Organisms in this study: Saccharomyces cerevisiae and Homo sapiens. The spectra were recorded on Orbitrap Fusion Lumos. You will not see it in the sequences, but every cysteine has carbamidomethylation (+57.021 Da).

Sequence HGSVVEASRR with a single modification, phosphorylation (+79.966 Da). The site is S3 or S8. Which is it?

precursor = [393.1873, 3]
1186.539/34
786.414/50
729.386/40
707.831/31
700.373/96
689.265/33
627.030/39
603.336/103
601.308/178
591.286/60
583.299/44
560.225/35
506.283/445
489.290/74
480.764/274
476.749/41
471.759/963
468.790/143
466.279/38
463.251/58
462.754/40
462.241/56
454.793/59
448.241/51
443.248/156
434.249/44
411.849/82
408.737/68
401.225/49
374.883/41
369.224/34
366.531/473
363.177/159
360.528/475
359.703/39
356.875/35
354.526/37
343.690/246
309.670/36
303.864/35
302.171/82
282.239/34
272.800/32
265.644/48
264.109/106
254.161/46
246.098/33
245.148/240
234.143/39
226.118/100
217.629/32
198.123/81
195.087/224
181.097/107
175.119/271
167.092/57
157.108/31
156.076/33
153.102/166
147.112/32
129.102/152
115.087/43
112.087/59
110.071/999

There is a fit between y4++ at 245.148, y7++ at 408.737 and y4 at 489.290 and S3, and none between y4++ at 245.148, y7++ at 408.737 and y4 at 489.290 and S8. The site is S3, that is, HGS(+79.97)VVEASRR.

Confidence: firm, 99%
Peak identities:
175.119	y1
489.290	y4
245.148	y4++
309.670	y5++
408.737	y7++
195.087	b2
560.225	b5
689.265	b6
157.108	y1-H2O
401.225	y3-NH3
601.308	y5-NH3
700.373	y6-NH3
443.248	y8-H3PO4++
471.759	y9-H3PO4++
264.109	b3-H3PO4
363.177	b4-H3PO4
462.241	b5-H3PO4
591.286	b6-H3PO4
167.092	a2
360.528	p-H3PO4+++
110.071	imm. H
112.087	imm. R-NH3